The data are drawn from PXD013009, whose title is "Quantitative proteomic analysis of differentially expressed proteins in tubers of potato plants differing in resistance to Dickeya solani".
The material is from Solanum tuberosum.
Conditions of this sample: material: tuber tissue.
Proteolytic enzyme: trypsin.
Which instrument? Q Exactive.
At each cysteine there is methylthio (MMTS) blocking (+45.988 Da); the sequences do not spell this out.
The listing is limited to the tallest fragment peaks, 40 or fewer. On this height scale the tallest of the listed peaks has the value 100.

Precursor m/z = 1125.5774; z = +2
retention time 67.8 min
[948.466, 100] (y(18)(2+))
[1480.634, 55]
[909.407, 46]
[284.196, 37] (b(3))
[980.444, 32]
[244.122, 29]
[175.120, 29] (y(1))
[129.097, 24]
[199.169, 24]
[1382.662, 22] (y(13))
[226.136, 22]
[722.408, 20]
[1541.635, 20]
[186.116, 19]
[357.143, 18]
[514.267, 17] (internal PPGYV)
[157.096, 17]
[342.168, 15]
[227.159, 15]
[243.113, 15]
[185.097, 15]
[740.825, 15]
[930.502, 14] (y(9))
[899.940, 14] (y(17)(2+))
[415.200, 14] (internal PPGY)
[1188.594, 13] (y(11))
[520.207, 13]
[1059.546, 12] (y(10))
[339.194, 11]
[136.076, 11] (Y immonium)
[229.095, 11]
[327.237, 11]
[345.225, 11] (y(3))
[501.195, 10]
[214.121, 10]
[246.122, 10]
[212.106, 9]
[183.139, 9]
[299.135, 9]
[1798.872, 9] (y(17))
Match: LIGAPPGYVGHEEGGQLTEAVR
Probability correct: 90%
Molecular formula: C99H156N28O32
Theoretical neutral mass: 2249.1440 Da
Mass error: -1.7 ppm
Intensity explained: 38%
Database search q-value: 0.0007
Order taken from the database: L1-G3, P6-V9, G10-H11, G14-E19, A20-V21